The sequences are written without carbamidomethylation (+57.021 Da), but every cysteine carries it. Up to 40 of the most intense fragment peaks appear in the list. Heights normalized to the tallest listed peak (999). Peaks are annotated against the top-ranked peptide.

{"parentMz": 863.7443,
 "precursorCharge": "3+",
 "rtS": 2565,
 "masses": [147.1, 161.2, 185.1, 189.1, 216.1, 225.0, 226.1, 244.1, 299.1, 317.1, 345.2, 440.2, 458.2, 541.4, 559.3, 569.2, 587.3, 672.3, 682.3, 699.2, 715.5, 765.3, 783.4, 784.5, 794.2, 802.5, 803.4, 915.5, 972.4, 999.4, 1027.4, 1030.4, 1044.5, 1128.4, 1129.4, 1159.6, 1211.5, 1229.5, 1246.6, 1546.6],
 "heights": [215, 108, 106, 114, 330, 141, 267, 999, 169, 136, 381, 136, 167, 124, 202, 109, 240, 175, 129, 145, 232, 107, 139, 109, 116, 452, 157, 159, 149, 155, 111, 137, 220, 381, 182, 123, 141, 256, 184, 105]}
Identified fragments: 147.1 y1, 189.1 b2, 226.1 y2-H2O, 244.1 y2, 299.1 b3-H2O, 317.1 b3, 345.2 y3, 440.2 y4-H2O, 458.2 y4, 587.3 y5, 715.5 y6 or b13++, 765.3 b7-H2O, 783.4 b7, 802.5 y7, 803.4 y7 13C, 915.5 y8, 972.4 y17++, 999.4 b9, 1030.4 y18++, 1044.5 y9, 1128.4 b10, 1129.4 b10 13C, 1159.6 y10, 1211.5 b11-H2O, 1229.5 b11, 1246.6 y11
Best match: TSQLTDHSEETNSDELSKELTPK (prob. 0.99)
Chemical formula: C106H173N29O46 | Monoisotopic mass: 2588.2089 Da | Precursor mass error: +0.8 ppm | Explained intensity: 75% | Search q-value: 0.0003

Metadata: Digestion: trypsin. Fragmentation method: HCD. MS2 resolution: low (0.5 m/z tolerance).